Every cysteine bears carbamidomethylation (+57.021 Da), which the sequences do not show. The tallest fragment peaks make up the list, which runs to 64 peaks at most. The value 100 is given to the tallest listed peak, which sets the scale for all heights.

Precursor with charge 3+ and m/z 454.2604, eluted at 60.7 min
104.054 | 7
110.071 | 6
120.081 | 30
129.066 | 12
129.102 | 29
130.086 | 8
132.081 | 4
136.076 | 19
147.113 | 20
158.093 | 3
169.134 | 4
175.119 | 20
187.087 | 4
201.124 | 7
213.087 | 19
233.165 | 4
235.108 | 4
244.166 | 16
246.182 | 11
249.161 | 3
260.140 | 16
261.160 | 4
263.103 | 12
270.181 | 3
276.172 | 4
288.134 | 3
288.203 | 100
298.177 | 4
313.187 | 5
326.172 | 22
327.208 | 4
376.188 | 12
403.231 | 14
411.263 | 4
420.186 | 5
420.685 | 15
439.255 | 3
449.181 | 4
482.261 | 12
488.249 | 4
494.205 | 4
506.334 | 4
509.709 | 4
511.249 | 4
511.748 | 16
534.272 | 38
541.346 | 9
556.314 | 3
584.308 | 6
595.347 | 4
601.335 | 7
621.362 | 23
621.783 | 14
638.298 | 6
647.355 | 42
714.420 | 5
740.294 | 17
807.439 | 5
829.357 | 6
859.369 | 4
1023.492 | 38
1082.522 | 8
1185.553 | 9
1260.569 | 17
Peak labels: 175.12: y1 +R, 288.20: y2 +I, 403.23: y3 +D, 534.27: y4 +M, 647.36: y5 +L, 276.17: b2 +FK, 488.25: b4 +PD, 601.34: b5 +I, 714.42: b6 +L, 158.09: y1-NH3, 584.31: b5-NH3, 326.17: internal PDI, 439.26: internal PDIL, 104.05: immonium M, 120.08: immonium F
Candidate peptides:
  FKPDILLMDIR - 99%
Mods: none
Calculated mass: 1359.7584 Da
Intensity explained: 39%
Bond coverage: 8 of 10
From protein: Response regulator receiver domain protein (FUT82_15290, A0A0B7GZ95)

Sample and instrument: Experimental condition: organism: Treponema phagedenis; material: cell pellet. The sample was digested using trypsin. Instrument | Q Exactive.